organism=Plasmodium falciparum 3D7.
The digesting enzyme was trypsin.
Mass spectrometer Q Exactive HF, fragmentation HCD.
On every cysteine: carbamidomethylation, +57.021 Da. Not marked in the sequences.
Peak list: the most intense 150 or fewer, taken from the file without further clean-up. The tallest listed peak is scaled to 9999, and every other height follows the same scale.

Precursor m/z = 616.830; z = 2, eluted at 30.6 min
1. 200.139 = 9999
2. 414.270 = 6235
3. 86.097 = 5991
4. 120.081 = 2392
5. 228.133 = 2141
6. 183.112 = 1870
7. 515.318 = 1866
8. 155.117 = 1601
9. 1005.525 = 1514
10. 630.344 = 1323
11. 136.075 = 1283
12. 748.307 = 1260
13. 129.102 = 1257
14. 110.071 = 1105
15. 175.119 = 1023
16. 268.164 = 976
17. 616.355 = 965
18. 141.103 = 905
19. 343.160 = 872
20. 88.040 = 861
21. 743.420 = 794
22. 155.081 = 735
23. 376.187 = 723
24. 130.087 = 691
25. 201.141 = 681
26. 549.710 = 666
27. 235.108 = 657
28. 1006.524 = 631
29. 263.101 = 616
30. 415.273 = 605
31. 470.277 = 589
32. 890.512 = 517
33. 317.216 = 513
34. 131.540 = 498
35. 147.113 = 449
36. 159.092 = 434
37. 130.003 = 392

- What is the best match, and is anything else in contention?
  * NIDFIDTPGLK 0.99

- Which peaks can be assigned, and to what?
  200.14 a2; 414.27 y4; 86.10 imm(L/I); 120.08 imm(F); 228.13 b2; 515.32 y5; 1005.53 y9; 630.34 y6; 129.10 y1-H2O; 268.16 int(PGL); 343.16 b3; 88.04 imm(D); 743.42 y7; 155.08 int(PG); 376.19 int(IDF); 130.09 y1-NH3; 201.14 a2 iso1; 235.11 int(DF-CO); 1006.52 y9 iso1; 263.10 int(DF); 415.27 y4 iso1; 317.22 y3; 147.11 y1

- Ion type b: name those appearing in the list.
  b2 and b3.

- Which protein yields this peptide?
  Dynamin N-terminal domain-containing protein (PF3D7_0821000, Q8IB44), residues 202 to 212.